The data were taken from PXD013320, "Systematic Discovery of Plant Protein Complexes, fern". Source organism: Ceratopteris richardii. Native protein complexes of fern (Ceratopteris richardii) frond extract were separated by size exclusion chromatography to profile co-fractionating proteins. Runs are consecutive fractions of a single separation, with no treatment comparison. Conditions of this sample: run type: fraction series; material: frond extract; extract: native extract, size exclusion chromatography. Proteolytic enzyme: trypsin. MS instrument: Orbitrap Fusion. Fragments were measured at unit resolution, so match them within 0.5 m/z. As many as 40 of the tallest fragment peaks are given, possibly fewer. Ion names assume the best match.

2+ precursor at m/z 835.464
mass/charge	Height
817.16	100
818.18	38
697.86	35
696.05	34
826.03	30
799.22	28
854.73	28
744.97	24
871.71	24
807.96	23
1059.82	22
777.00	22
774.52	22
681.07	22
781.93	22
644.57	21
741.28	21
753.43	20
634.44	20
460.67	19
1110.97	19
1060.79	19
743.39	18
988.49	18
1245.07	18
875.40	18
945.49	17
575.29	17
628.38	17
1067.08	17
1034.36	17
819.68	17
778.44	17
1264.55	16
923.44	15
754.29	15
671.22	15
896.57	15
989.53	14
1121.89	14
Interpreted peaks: {"875.40": "y8", "988.49": "y9 +I", "1059.82": "y10 +A", "1245.07": "y12 +NA", "989.53": "y9 isotope", "1060.79": "y10 isotope"}
First choice: IAQLNAAIDSVSAQLR
Confidence in the match: 90%
Mods: none
Formula: C71H124N22O24
Explained intensity: 12%
Backbone bonds with an ion: 4 of 15
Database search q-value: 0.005
Protein match: Uncharacterized protein (KP509_06G005900, A0A8T2UDY7)
Residues: 150-165
Species: Ceratopteris richardii